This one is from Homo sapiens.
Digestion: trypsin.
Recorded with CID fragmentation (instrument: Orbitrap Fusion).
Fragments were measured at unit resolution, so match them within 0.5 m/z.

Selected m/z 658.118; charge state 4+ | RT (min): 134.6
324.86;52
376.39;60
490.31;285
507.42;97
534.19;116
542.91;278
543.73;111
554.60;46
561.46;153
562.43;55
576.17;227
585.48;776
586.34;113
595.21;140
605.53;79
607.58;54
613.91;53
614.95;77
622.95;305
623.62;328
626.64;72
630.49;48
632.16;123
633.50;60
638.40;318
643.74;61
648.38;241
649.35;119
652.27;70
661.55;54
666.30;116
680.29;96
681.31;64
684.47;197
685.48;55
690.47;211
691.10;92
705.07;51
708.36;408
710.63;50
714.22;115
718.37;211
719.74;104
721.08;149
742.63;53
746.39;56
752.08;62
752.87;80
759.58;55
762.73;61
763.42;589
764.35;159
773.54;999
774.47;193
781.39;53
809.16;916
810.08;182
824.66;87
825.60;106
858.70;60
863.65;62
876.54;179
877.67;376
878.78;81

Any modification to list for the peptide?
Yes, list a TMT 6/10/11-plex tag on the N-terminus, a TMT 6/10/11-plex tag on K6 and a TMT 6/10/11-plex tag on K17.

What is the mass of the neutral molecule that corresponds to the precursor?
Computed: 2628.443 Da. Method: (m/z − 1.00728) × 4.

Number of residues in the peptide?
The peptide is 17 residues long.

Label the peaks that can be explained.
376.39: y1 +K(+229.16), 490.31: y2 +N, 561.46: y3 +A, 648.38: y4 +S, 763.42: y5 +D, 876.54: y6 +I, 507.42: y7^2 +H, 542.91: y8^2 +A, 607.58: y9^2 +E, 638.40: y13^3, 718.37: b4, 773.54: b9^2, 809.16: b10^2 +A, 877.67: b11^2 +H, 585.48: b11^3, 562.43: y3 13C, 649.35: y4 13C, 764.35: y5 13C

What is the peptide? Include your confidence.
(+229.16)-LEMDLK(+229.16)DLEAHIDSANK(+229.16)
Chance of being right: 0.99
Alternatives: none close

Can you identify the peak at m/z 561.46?
You are looking at y3 at m/z 561.46, which corresponds to the last 3 residues (ANK), charge 1+.

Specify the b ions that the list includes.
b4, b9, b10 and b11.